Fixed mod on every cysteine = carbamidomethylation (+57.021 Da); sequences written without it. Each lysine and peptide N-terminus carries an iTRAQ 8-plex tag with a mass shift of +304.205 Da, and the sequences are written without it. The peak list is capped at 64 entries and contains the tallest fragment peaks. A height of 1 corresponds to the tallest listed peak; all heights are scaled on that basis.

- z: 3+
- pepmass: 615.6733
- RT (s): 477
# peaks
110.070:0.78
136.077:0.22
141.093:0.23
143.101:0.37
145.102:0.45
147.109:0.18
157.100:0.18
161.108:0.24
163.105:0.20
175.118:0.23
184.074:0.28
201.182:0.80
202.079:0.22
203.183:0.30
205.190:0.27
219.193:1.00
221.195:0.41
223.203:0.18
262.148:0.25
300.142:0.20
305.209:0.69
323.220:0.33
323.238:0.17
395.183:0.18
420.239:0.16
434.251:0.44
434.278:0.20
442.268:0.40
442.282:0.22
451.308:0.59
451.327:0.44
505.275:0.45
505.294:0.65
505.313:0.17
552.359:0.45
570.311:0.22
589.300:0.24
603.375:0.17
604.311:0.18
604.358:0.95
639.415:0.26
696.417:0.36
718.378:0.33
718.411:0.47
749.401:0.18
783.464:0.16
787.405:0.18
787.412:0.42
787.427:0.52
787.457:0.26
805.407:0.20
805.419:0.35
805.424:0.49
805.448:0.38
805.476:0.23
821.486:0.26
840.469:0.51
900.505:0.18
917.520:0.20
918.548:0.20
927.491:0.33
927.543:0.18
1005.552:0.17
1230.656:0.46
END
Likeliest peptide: EAVNSLSGSGSTK - 99%
Mods: only the fixed ones
Calculated mass: 1844.0101 Da
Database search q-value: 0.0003
Protein match: PH domain-containing protein (Ahy_A07g031422, A0A445C3S4)
Assignments: 451.327 (y1) | 552.359 (y2) | 696.417 (y4) | 783.464 (y5) | 840.469 (y6) | 927.491 (y7) | 434.251 (b1) | 505.294 (b2) | 604.358 (b3) | 718.411 (b4) | 805.424 (b5) | 1005.552 (b7) | 787.427 (b5-H2O) | 900.505 (b6-H2O) | 305.209 (cleaved tag)

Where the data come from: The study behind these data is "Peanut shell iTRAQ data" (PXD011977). Source organism: Arachis hypogaea. The sample: run type: fraction series; material: shell; extract: high-pH reversed-phase peptide fraction; itraq channels: mixed treatment conditions. Peptides were generated by digestion with trypsin. What were the spectra measured on? TripleTOF 5600.